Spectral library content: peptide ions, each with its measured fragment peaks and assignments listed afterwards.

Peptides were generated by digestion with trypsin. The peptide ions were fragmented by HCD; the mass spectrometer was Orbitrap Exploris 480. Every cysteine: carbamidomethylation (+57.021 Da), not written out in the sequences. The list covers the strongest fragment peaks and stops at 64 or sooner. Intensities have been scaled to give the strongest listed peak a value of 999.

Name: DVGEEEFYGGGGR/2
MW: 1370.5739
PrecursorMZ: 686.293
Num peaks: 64
120.080 44 imm F
127.086 25
128.611 27
130.050 16
136.075 53 imm Y
142.086 42
151.982 15
157.097 15 internal VG
159.076 56 internal GE-CO
169.096 37
170.044 23
175.118 118 y1
187.071 278 internal GE
187.107 999 a2
215.102 325 b2
231.097 20 internal EE-CO
232.140 21 y2
241.081 47 internal EE-H2O
259.092 83 internal EE
272.123 179 b3
283.143 19
289.161 23 y3
298.103 28 internal GEE-H2O
299.124 22
314.133 23
316.113 118 internal GEE
346.183 80 y4
356.106 19
370.124 24
373.171 42 a4
386.177 30 y5-NH3
388.151 16 internal EEF-H2O
401.165 57 b4
403.204 427 y5
406.161 32 internal EEF
427.145 27
445.155 34 internal GEEE
482.308 20
549.241 36 y6-NH3
564.226 17
566.210 23
566.267 496 y6
570.240 19 y11-H2O^2+
633.770 31
659.244 28 b6
668.385 40
676.898 106
677.390 128
713.335 480 y7
713.415 26
737.468 20
824.364 38 y8-H2O
842.376 450 y8
953.298 16
953.402 71 y9-H2O
971.419 553 y9
1040.620 15
1100.464 101 y10
1139.474 67 y11-H2O
1157.316 27
1157.482 690 y11
1168.692 26
1196.681 31
1266.535 31
Estimated confidence: 99%

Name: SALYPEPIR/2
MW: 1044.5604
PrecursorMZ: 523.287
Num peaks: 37
110.071 14
120.081 14
129.102 32
130.086 15
131.081 119 a2
136.075 222 imm Y
147.113 18
155.081 10
159.076 200 b2
175.119 99 y1
183.149 13 internal PI-CO
199.107 16 internal PE-CO
211.144 12 internal PI
217.133 11
227.102 46 internal PE
227.139 81
249.160 110 internal LY-CO
254.150 10 b3-H2O
272.160 283 b3
277.118 11
277.155 22 internal LY
306.179 178 y5^2+
368.229 71 y3-NH3
385.255 195 y3
387.710 43 y6^2+
390.200 11
407.228 25
474.255 20
496.287 11 y4-H2O
514.298 41 y4
594.324 26 y5-NH3
611.350 999 y5
703.381 12
742.396 12
757.390 14 y6-NH3
774.413 250 y6
887.498 91 y7
Estimated confidence: 99%